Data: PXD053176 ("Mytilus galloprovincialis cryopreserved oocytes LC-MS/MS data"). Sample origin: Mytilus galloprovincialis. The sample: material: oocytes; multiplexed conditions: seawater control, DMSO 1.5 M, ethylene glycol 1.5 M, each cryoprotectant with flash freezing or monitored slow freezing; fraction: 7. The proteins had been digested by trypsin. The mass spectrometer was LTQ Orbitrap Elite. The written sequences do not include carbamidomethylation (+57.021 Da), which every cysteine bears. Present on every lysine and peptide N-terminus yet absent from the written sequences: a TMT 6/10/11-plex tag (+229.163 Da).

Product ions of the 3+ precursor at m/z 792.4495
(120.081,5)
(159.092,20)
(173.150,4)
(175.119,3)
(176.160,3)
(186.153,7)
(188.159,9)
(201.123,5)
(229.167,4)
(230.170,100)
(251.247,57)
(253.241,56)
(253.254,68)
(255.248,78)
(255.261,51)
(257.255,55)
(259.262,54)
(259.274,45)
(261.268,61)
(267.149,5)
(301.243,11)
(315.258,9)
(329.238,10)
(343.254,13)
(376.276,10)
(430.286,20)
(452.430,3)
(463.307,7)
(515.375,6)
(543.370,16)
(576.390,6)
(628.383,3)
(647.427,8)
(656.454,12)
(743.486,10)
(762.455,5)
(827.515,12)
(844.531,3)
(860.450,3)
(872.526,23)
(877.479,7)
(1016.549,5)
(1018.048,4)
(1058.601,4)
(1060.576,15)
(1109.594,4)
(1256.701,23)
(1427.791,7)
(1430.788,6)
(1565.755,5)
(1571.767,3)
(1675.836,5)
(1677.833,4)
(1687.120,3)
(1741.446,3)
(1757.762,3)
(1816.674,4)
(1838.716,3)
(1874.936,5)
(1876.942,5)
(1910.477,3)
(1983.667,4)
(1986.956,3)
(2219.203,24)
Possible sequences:
1. LSLLSEWQGVRDDALSK: 0.99
Calculated mass: 2374.3262 Da; Explained intensity: 28%; Bonds covered: 13 of 16; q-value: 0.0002; Source protein: Uncharacterized protein (MGAL_10B028229, A0A8B6HCM0); Residues: 55-71; Taxon: Mytilus galloprovincialis; Precursor neutral mass: 2374.327 Da; Order not fixed by the main ion series: Q8-R11
Ions assigned: whole tag (230.170); b6+ (872.526); b2+ (430.286); imm W (159.092); b3+ (543.370); b1+ (343.254); b4+ (656.454); b5+ (743.486); y1+ (376.276); a1+ (315.258); y4+ (647.427); y2+ (463.307); y6+ (877.479); y3+ (576.390); a3+ (515.375); y5+ (762.455); y7-NH3+ (1016.549); b7+ (1058.601); y13++ (860.450); a6+ (844.531)